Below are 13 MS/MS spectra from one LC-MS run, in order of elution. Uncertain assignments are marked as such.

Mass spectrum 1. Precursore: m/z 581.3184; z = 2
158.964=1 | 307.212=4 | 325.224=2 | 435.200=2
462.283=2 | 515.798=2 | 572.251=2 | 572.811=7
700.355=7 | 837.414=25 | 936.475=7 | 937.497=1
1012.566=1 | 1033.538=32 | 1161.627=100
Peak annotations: [(435.200, "y(3)+"), (572.251, "y(4)+"), (700.355, "y(5)+"), (837.414, "y(6)+"), (936.475, "y(7)+"), (1033.538, "y(8)+"), (325.224, "b(3)+"), (462.283, "b(4)+"), (1012.566, "b(8)+"), (307.212, "b(3)-H2O+"), (572.811, "precursor-NH3++"), (1161.627, "precursor+")]
Peptide call: KPVHKHREM
Confidence: 99%
Also possible: nothing close
Intensity explained: 97%; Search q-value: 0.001

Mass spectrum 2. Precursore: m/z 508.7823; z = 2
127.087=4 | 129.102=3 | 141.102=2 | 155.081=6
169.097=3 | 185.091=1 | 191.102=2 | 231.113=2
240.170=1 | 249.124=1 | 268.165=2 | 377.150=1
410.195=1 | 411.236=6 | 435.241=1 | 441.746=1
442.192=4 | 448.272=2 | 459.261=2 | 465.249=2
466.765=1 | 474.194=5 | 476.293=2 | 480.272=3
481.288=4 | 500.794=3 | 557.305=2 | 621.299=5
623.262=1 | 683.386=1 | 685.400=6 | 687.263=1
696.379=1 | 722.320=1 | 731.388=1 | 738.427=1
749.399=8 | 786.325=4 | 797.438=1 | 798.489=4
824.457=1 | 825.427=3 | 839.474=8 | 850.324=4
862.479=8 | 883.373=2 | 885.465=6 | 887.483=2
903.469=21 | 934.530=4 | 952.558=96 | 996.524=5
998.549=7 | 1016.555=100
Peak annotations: [(621.299, "y(5)+"), (749.399, "y(6)+"), (862.479, "y(7)+"), (480.272, "y(8)++"), (155.081, "b(2)+"), (268.165, "b(3)+"), (738.427, "b(7)+"), (885.465, "b(8)+"), (557.305, "y(5)-CH4SO+"), (685.400, "y(6)-CH4SO+"), (731.388, "y(6)-H2O+"), (798.489, "y(7)-CH4SO+"), (448.272, "y(8)-CH4SO++"), (127.087, "a(2)+"), (240.170, "a(3)+"), (1016.555, "precursor+")]
Peptide call: GPLKREGM[Oxidation]L
Confidence: 90%
Also possible: nothing close
Intensity explained: 43%; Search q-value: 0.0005

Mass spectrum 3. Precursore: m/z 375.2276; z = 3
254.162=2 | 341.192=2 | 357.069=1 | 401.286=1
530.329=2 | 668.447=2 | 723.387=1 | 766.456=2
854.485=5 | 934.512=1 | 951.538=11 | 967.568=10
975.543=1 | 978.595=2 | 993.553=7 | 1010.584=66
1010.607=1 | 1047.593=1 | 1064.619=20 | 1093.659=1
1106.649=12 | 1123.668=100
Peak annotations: [(401.286, "y(3)+"), (530.329, "y(4)+"), (967.568, "y(8)+"), (254.162, "b(2)+"), (341.192, "b(3)+"), (723.387, "b(6)+"), (766.456, "y(6)-NH3+"), (975.543, "b(8)-NH3+"), (1123.668, "precursor+")]
Peptide call: RPSPRELRL
Confidence: 90%
Also possible: nothing close
Intensity explained: 48%; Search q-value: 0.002

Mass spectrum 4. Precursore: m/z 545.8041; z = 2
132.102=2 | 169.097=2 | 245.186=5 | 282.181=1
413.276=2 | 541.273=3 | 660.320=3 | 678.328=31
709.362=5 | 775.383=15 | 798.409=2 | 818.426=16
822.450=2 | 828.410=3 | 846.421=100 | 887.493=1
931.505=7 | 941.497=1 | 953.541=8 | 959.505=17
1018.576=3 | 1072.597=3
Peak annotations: [(132.102, "y(1)+"), (245.186, "y(2)+"), (413.276, "y(4)+"), (953.541, "y(9)+"), (678.328, "b(6)+"), (775.383, "b(7)+"), (846.421, "b(8)+"), (959.505, "b(9)+"), (660.320, "b(6)-H2O+"), (828.410, "b(8)-H2O+"), (941.497, "b(9)-H2O+"), (818.426, "a(8)+"), (931.505, "a(9)+"), (169.097, "int(PA)"), (282.181, "int(PAI)"), (541.273, "int(PRTAD)")]
Peptide call: HPRTADPAIL
Confidence: 99%
Also possible: nothing close
Intensity explained: 93%; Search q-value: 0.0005

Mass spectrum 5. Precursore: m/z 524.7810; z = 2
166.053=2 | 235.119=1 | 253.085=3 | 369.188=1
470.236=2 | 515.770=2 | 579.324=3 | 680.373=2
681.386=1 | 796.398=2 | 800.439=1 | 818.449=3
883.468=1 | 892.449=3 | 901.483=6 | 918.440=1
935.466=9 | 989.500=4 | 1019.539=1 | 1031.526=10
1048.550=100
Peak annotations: [(579.324, "y(5)+"), (892.449, "y(8)+"), (470.236, "b(4)+"), (883.468, "b(8)+"), (515.770, "precursor-H2O++"), (1048.550, "precursor+")]
Peptide call: RPTDGRLSF
Confidence: 80%
Also possible: RPDTGRLSF, 5%

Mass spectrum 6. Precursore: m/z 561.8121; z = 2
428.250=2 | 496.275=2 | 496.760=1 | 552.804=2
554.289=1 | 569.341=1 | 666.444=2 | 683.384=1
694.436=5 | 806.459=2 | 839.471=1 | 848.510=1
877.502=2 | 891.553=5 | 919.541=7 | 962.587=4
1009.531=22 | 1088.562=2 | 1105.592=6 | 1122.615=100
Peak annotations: [(569.341, "y(5)+"), (683.384, "y(6)+"), (839.471, "y(7)+"), (554.289, "b(4)+"), (552.804, "precursor-H2O++"), (1122.615, "precursor+")]
Peptide call: WPRNPPSRL
Confidence: 90%
Also possible: nothing close
Intensity explained: 63%; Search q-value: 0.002
Likely co-fragmented peptide: RPKAAGLPGAAL (2+), giving y(5)+ 428.250, b(7)+ 694.436, b(9)+ 848.510, b(10)+ 919.541

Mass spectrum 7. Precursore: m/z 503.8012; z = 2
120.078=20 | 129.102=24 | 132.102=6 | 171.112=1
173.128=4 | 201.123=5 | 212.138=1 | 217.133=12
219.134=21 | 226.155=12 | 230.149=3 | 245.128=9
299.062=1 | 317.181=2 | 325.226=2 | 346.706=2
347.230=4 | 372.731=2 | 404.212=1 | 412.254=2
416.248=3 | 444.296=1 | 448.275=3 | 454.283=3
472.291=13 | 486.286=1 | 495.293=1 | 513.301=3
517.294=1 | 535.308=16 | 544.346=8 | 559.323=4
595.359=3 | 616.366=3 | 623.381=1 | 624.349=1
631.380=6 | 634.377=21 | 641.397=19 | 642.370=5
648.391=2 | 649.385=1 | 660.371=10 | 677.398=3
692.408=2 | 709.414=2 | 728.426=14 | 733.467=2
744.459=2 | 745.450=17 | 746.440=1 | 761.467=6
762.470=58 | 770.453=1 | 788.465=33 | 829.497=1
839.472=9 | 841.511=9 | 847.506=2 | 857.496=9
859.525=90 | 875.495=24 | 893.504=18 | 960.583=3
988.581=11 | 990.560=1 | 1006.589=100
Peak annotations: [(132.102, "y(1)+"), (219.134, "y(2)+"), (347.230, "y(3)+"), (448.275, "y(4)+"), (535.308, "y(5)+"), (634.377, "y(6)+"), (762.470, "y(7)+"), (859.525, "y(8)+"), (245.128, "b(2)+"), (472.291, "b(4)+"), (559.323, "b(5)+"), (660.371, "b(6)+"), (788.465, "b(7)+"), (875.495, "b(8)+"), (201.123, "y(2)-H2O+"), (517.294, "y(5)-H2O+"), (616.366, "y(6)-H2O+"), (744.459, "y(7)-H2O+"), (745.450, "y(7)-NH3+"), (372.731, "y(7)-H2O++"), (841.511, "y(8)-H2O+"), (454.283, "b(4)-H2O+"), (770.453, "b(7)-H2O+"), (217.133, "a(2)+"), (444.296, "a(4)+"), (847.506, "a(8)+"), (1006.589, "precursor+"), (212.138, "int(TK-H2O)"), (226.155, "int(PK)"), (230.149, "int(TK)"), (317.181, "int(STK)"), (404.212, "int(STKS)"), (412.254, "int(PKVS)"), (416.248, "int(KVST)"), (513.301, "int(PKVST)"), (641.397, "int(PKVSTK)")]
Peptide call: FPKVSTKSL
Confidence: 99%
Also possible: nothing close
Intensity explained: 76%; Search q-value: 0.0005

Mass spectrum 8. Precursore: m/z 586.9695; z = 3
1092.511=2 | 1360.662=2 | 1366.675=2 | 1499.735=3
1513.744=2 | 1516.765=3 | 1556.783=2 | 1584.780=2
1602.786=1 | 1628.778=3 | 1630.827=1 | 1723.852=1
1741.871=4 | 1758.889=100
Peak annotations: [(1360.662, "y(10)+"), (1516.765, "y(11)+"), (1366.675, "b(10)+"), (1513.744, "b(11)+"), (1584.780, "b(12)+"), (1499.735, "y(11)-NH3+"), (1628.778, "y(12)-NH3+"), (1556.783, "a(12)+"), (1758.889, "precursor+")]
Peptide call: LERYIYNREEFAR
Confidence: 90%
Also possible: nothing close
Intensity explained: 92%; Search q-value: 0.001

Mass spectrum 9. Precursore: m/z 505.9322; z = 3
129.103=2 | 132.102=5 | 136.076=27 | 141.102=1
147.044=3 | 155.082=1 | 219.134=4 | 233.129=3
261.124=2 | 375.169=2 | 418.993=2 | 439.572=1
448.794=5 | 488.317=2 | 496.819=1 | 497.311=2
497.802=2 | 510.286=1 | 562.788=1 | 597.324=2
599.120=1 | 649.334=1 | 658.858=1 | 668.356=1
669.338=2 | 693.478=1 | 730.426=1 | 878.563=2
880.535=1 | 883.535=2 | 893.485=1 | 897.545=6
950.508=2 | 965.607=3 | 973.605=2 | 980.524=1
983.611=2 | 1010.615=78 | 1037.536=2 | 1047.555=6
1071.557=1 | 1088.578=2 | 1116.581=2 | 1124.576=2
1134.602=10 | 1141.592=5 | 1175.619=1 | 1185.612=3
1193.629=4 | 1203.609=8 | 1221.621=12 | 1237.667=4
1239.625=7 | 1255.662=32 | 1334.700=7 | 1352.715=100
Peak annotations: [(132.102, "y(1)+"), (219.134, "y(2)+"), (1255.662, "y(12)+"), (1352.715, "y(13)+"), (261.124, "b(2)+"), (1047.555, "b(10)+"), (649.334, "b(12)++"), (1334.700, "y(13)-H2O+"), (668.356, "y(13)-NH3++"), (233.129, "a(2)+"), (155.082, "int(PG)"), (136.076, "imm(Y)")]
Peptide call: YPGSSTRKLGYSSL
Confidence: 90%
Also possible: nothing close
Intensity explained: 49%; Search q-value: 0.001

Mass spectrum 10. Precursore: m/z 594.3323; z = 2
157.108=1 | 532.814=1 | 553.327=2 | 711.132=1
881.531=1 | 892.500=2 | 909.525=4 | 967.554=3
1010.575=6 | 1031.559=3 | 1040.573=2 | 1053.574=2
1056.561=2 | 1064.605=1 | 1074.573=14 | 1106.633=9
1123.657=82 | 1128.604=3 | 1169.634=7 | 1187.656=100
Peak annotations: [(1031.559, "y(9)+"), (909.525, "b(8)+"), (1056.561, "b(9)+"), (967.554, "y(9)-CH4SO+"), (892.500, "b(8)-NH3+"), (881.531, "a(8)+"), (1187.656, "precursor+")]
Peptide call: RPGLTIRDM[Oxidation]L
Confidence: 90%
Also possible: nothing close
Intensity explained: 47%; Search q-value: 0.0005

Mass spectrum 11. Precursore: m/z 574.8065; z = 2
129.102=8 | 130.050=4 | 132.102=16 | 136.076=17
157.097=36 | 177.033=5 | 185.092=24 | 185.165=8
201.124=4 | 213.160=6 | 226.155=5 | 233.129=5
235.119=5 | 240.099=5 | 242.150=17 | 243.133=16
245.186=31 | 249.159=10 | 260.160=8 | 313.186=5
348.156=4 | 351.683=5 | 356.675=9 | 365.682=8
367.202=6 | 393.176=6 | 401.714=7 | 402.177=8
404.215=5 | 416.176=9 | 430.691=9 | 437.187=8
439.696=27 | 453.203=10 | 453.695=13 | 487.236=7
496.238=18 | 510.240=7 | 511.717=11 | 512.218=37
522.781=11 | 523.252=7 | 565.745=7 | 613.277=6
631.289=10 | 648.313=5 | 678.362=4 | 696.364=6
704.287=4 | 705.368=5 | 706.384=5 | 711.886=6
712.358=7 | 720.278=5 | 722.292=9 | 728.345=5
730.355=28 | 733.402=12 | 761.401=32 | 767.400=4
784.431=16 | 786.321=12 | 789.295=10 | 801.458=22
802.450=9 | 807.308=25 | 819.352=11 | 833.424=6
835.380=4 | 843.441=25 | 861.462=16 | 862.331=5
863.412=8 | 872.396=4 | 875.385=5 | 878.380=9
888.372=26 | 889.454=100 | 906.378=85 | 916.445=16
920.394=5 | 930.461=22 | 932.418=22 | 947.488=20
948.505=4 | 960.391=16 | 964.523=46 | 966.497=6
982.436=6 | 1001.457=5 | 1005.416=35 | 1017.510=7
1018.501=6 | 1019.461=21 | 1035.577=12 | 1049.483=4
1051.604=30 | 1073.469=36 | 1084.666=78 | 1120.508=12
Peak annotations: [(132.102, "y(1)+"), (260.160, "y(2)+"), (801.458, "y(7)+"), (964.523, "y(8)+"), (185.092, "b(2)+"), (348.156, "b(3)+"), (648.313, "b(6)+"), (761.401, "b(7)+"), (889.454, "b(8)+"), (1017.510, "b(9)+"), (242.150, "y(2)-H2O+"), (243.133, "y(2)-NH3+"), (784.431, "y(7)-NH3+"), (947.488, "y(8)-NH3+"), (522.781, "y(9)-NH3++"), (631.289, "b(6)-NH3+"), (157.097, "a(2)+"), (733.402, "a(7)+"), (861.462, "a(8)+"), (136.076, "imm(Y)")]
Peptide call: SPYSRGLQQL
Confidence: 99%
Also possible: nothing close
Intensity explained: 30%; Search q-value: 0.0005

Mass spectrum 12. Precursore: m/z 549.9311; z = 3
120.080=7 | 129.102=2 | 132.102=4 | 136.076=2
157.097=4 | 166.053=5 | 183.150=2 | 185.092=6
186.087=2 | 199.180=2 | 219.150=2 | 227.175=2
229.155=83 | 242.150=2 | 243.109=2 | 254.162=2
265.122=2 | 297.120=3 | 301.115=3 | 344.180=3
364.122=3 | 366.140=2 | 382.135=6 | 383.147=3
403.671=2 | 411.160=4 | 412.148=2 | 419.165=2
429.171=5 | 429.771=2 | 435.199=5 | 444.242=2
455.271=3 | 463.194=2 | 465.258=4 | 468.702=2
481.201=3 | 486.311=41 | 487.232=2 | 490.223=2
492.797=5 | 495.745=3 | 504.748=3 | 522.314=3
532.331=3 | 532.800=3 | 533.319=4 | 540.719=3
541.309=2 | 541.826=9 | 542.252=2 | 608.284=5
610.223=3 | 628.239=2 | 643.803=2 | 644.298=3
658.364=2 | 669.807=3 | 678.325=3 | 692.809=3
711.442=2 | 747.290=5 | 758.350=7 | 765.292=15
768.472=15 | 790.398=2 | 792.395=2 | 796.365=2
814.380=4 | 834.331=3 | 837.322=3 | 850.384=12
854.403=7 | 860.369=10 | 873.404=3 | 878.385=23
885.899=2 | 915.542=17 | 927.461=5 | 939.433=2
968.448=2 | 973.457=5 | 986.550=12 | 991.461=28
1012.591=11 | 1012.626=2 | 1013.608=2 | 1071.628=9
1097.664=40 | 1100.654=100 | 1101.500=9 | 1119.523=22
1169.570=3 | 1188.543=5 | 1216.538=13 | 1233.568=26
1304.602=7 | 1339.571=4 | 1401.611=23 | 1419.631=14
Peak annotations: [(132.102, "y(1)+"), (229.155, "y(2)+"), (344.180, "y(3)+"), (382.135, "b(3)+"), (481.201, "b(4)+"), (628.239, "b(5)+"), (765.292, "b(6)+"), (383.147, "b(6)++"), (878.385, "b(7)+"), (991.461, "b(8)+"), (1119.523, "b(9)+"), (1233.568, "b(10)+"), (1304.602, "b(11)+"), (1419.631, "b(12)+"), (364.122, "b(3)-H2O+"), (463.194, "b(4)-H2O+"), (610.223, "b(5)-H2O+"), (747.290, "b(6)-H2O+"), (814.380, "b(7)-CH4SO+"), (860.369, "b(7)-H2O+"), (927.461, "b(8)-CH4SO+"), (973.457, "b(8)-H2O+"), (487.232, "b(8)-H2O++"), (1101.500, "b(9)-H2O+"), (1169.570, "b(10)-CH4SO+"), (1216.538, "b(10)-NH3+"), (608.284, "b(10)-H2O++"), (643.803, "b(11)-H2O++"), (644.298, "b(11)-NH3++"), (1401.611, "b(12)-H2O+"), (850.384, "a(7)+"), (186.087, "int(NA)"), (199.180, "int(LL-CO)"), (227.175, "int(LL)"), (242.150, "int(LQ)"), (243.109, "int(QN)"), (301.115, "int(NAD)"), (429.171, "int(QNAD)")]
Peptide call: EDHVM[Oxidation]HLLQNADPL
Confidence: 99%
Also possible: nothing close
Intensity explained: 47%; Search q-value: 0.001

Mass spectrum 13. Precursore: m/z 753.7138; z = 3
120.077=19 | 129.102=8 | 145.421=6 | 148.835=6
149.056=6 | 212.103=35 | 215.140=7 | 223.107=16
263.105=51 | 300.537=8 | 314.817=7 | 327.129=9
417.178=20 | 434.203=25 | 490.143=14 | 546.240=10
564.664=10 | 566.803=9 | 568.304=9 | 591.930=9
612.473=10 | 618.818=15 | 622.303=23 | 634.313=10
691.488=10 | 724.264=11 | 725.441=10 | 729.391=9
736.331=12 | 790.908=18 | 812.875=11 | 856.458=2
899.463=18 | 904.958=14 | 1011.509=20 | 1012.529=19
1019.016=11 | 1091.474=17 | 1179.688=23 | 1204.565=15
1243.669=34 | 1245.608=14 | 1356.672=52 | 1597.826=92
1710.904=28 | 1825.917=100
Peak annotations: [(223.107, "y(2)+"), (434.203, "y(4)+"), (899.463, "b(8)+"), (622.303, "b(11)++"), (1356.672, "b(12)+"), (1597.826, "b(14)+"), (1710.904, "b(15)+"), (1825.917, "b(16)+"), (1019.016, "b(18)++"), (417.178, "y(4)-NH3+"), (790.908, "b(14)-NH3++"), (904.958, "b(16)-NH3++"), (212.103, "int(PN)"), (327.129, "int(DPN)")]
Peptide call: KNQKDDVAQTDLLQIDPNFG
Confidence: 90%
Also possible: nothing close
Intensity explained: 52%; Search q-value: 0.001

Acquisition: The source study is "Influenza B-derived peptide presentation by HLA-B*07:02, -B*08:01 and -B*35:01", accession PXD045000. The sample comes from Homo sapiens. The sample: strain: C1R.B*07:02; material: B-lymphoblastoid cells; genotype: transfected with HLA-B*07:02; treatment: uninfected; extract: HLA class I peptides immunopurified with W6/32 antibody; fraction: pool 5. The experiment did not involve protease digestion of the sample. Spectrometer: Q Exactive.